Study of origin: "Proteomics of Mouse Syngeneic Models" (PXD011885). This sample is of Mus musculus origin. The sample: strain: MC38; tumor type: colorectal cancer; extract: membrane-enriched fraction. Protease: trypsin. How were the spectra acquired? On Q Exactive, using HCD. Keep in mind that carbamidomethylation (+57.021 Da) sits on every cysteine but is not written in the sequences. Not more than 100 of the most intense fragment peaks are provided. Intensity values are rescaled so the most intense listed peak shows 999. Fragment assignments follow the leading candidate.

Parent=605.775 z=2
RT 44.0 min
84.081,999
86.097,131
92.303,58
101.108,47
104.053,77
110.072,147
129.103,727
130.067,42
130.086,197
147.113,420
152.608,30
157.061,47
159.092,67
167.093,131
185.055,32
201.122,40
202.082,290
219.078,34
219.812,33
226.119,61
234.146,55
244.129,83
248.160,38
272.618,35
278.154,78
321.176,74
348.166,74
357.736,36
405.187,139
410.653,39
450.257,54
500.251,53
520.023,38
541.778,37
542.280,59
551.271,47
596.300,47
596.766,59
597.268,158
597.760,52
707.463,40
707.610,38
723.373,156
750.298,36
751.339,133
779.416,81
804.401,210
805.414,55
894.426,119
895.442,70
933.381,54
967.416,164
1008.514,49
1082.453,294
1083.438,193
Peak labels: 147.113 -> y1 +K; 278.154 -> y2 +M; 551.271 -> y4 +SW; 751.339 -> y6 +AE; 967.416 -> y8 +SE; 1082.453 -> y9 +D; 244.129 -> b2 +KD; 933.381 -> b8; 129.103 -> y1-H2O; 130.086 -> y1-NH3; 226.119 -> b2-H2O; 101.108 -> a1; 596.766 -> precursor-H2O 2+; 597.268 -> precursor-NH3 2+; 84.081 -> K-NH3 immonium; 104.053 -> M immonium; 159.092 -> W immonium
Plausible peptides: {"KDSEAESWMK": 0.99}
Chemical formula: C51H79N13O19S; Calculated monoisotopic mass: 1209.5336 Da; Explained intensity: 56%; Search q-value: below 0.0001; Taxon: Mus musculus; Neutral mass: 1209.535 Da